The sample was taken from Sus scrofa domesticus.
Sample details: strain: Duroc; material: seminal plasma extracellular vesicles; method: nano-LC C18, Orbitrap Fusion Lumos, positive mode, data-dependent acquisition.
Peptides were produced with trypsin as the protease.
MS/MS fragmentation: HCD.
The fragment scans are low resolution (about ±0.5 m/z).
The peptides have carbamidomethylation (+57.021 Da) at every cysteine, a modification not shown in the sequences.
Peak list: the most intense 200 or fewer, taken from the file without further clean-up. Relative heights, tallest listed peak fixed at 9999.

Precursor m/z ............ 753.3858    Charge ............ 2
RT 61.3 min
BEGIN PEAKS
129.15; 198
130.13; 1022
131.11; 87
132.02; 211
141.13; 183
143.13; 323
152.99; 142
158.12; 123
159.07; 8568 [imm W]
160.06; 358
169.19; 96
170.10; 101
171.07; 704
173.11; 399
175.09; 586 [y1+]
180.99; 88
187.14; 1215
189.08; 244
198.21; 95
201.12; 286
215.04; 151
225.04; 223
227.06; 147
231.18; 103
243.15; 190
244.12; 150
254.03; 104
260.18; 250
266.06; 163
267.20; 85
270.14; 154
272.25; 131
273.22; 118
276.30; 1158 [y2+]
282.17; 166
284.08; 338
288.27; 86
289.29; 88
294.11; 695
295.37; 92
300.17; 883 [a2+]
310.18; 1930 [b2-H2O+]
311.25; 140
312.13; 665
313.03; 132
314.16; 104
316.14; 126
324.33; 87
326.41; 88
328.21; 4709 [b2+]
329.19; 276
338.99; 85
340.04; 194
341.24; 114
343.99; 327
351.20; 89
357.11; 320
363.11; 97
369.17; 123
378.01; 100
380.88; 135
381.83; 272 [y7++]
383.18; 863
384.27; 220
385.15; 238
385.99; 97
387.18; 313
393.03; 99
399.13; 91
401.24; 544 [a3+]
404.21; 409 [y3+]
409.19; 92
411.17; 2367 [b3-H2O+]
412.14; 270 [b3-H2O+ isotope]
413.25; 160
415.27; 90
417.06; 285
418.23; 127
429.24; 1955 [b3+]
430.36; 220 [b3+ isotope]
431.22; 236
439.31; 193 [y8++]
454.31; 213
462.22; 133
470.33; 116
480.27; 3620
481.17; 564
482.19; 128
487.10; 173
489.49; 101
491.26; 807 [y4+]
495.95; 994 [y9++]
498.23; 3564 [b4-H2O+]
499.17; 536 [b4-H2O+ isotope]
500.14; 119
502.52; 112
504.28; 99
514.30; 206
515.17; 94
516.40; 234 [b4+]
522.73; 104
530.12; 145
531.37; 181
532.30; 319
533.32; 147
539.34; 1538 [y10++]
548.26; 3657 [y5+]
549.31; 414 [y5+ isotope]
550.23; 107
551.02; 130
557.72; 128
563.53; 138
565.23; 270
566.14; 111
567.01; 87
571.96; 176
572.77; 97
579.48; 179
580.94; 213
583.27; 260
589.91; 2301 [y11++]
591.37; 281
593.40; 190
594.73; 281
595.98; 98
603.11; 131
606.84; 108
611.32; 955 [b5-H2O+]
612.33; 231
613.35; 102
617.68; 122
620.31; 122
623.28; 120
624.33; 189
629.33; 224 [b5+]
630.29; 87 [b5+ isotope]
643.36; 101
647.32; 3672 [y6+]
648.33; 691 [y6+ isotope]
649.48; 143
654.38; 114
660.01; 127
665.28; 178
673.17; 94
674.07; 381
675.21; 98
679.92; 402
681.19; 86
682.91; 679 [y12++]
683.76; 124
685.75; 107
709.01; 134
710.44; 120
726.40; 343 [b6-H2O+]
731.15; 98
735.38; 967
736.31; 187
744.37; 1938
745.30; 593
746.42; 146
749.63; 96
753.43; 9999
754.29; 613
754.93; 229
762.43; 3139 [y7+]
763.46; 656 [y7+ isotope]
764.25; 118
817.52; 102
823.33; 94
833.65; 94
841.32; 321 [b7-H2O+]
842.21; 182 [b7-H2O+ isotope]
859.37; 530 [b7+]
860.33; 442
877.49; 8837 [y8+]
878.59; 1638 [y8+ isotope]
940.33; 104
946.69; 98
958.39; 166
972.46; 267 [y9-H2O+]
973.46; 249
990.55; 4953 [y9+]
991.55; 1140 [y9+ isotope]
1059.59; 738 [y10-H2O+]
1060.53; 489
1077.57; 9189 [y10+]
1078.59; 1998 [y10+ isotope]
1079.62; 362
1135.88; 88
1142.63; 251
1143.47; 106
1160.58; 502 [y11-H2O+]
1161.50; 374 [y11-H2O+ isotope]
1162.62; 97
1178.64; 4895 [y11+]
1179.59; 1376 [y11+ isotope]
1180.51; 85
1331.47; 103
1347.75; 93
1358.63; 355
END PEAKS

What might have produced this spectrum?
1) [Formyl]-IWTSIDDVGSKTR (prob. 85%)

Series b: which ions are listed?
b2, b3, b4, b5 and b7.